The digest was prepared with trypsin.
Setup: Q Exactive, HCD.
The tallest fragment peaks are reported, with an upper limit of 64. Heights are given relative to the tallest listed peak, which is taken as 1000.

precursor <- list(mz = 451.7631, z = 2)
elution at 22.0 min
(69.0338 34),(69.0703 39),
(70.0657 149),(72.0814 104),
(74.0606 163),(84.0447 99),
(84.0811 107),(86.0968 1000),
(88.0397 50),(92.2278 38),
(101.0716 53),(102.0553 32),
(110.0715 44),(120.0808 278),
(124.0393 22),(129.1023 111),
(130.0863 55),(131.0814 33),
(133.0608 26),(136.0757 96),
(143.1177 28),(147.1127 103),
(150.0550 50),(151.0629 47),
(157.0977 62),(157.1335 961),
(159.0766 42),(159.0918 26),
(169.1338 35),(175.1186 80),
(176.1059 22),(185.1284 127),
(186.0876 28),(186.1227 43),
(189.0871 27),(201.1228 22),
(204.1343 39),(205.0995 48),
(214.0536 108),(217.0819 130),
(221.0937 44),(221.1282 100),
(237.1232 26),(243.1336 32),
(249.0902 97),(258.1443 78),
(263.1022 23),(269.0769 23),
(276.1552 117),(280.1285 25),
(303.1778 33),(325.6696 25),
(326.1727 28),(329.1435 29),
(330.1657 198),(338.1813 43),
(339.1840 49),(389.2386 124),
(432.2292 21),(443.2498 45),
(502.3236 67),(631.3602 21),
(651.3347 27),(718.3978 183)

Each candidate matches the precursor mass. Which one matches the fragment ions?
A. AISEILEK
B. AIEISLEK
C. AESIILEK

A, AISEILEK.

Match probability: 0.99
Peaks accounted for: 86.10 [imm(L/I)], 157.13 [a2], 330.17 [ISE internal], 718.40 [y6], 217.08 [SE internal], 185.13 [b2], 389.24 [y3], 276.16 [y2], 129.10 [y1-H2O], 84.08 [imm(K-NH3)], 147.11 [y1], 84.04 [imm(E-H2O)], 258.14 [y2-H2O], 502.32 [y4], 130.09 [y1-NH3], 443.25 [parent-NH3(2+)], 102.06 [imm(E)], 243.13 [EI internal], 189.09 [SE-CO internal], 201.12 [IS internal], 631.36 [y5]